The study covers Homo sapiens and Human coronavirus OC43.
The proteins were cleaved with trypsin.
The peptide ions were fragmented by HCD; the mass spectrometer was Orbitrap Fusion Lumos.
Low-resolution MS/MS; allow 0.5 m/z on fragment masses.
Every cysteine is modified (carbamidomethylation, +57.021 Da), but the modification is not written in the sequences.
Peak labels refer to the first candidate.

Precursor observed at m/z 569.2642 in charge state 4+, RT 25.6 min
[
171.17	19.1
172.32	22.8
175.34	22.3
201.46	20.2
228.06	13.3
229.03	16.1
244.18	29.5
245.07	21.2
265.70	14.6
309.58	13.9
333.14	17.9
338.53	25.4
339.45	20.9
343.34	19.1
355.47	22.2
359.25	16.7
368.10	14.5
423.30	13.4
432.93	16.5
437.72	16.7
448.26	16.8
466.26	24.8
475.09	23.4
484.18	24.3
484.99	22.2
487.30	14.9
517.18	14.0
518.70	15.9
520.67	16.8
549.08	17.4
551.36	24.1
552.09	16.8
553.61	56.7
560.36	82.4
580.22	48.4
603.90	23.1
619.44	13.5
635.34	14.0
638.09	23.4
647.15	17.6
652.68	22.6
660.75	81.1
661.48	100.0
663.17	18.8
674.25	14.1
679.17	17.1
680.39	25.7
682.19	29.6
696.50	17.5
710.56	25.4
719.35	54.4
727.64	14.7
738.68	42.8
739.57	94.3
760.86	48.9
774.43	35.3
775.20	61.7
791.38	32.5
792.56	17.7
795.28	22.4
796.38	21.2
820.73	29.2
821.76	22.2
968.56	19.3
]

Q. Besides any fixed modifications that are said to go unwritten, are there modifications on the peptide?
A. Yes (oxidation on M14).

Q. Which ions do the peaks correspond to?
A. 265.70 (b4^2+) | 448.26 (y3-H2O) | 466.26 (y3) | 580.22 (y4) | 603.90 (b9^2+ or b15^3+) | 660.75 (b10^2+) | 710.56 (b11^2+) | 738.68 (b12^2+) | 774.43 (b13^2+)

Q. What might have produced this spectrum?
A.
1) EFRPFRDEENVGAM(+15.99)NQYR	99%

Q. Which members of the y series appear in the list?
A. y3 and y4.